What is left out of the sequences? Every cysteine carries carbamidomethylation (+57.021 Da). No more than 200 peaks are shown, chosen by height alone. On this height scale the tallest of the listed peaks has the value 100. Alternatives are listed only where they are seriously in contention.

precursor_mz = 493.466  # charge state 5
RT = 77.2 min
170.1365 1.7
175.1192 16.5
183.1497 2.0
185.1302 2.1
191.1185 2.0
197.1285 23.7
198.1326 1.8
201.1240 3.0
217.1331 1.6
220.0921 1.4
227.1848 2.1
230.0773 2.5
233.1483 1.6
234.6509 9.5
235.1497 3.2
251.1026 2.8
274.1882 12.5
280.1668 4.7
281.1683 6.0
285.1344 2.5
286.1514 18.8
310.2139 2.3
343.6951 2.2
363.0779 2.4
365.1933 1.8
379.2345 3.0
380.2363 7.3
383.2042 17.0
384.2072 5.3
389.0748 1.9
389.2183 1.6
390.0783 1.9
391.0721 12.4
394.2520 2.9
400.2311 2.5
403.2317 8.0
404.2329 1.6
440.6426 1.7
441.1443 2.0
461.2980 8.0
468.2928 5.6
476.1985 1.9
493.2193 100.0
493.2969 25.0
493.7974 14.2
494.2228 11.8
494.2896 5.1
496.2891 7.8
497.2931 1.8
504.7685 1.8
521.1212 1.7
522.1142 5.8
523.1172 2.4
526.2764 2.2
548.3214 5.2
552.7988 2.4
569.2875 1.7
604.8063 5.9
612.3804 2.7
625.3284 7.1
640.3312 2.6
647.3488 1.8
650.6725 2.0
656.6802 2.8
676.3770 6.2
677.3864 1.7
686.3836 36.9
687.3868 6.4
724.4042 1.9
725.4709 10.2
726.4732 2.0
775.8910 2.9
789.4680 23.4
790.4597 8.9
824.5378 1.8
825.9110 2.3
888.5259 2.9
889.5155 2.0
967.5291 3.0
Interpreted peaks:
mz,ion
175.12,y1 +R
274.19,y2 +V
403.23,y3 +E
686.38,y6 +PSV
343.70,y6^2+
656.68,y17^3+
286.15,b2 +RE
383.20,b3 +P
496.29,b4 +I
625.33,b5 +E
724.40,b6 +V
504.77,b8^2+ +FH
569.29,b9^2+ +E
604.81,b10^2+ +A
775.89,b13^2+ +LDN
365.19,b3-18
468.29,a4
185.13,internal AL
230.08,internal DN
285.13,internal FH
384.21,b3 13C
404.23,y3 13C
497.29,b4 13C
687.39,y6 13C
Proposed sequence: REPIEVFHEALDNVKPSVEVR
Confidence: 0.99
Elemental formula: C109H175N31O34 | Share of listed intensity explained: 32% | Backbone bonds with an ion: 13 of 20 | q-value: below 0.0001 | Source protein: Small ribosomal subunit protein uS7 (rpsG, A1B022) | Neutral mass: 2462.294 Da

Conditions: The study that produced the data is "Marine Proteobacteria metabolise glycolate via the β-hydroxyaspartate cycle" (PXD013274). The analysed material came from Paracoccus denitrificans PD1222. Sample details: strain: PD1222; material: cells; time: mid-exponential phase; extract: SDS lysate, tryptic peptides (SP3). Proteins were proteolysed with trypsin. Instrument = Q Exactive.